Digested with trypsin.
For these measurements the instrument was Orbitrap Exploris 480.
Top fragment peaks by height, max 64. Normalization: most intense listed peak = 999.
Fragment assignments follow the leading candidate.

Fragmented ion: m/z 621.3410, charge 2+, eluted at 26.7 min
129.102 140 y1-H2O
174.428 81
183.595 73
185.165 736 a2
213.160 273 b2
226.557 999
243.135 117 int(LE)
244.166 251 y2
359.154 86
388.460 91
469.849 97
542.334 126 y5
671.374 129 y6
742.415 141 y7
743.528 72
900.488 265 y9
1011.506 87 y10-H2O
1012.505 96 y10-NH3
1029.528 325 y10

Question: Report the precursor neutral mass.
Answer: Computed: 1240.667 Da. Method: (m/z − 1.00728) × 2.

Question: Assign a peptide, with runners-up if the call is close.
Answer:
#1 VLEGTAEVAQPK 0.99

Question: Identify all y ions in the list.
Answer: y2, y5, y6, y7, y9 and y10.

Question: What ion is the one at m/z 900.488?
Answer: At m/z 900.488 the ion is y9, which denotes the last 9 residues (GTAEVAQPK), charge 1+.

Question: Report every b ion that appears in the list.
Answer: b2.

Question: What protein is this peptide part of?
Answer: Fatty acid synthase subunit alpha (DAEQUDRAFT_367722, A0A165PA52, Daedalea quercina), residues 1665 to 1676 (shared; other genes: 1).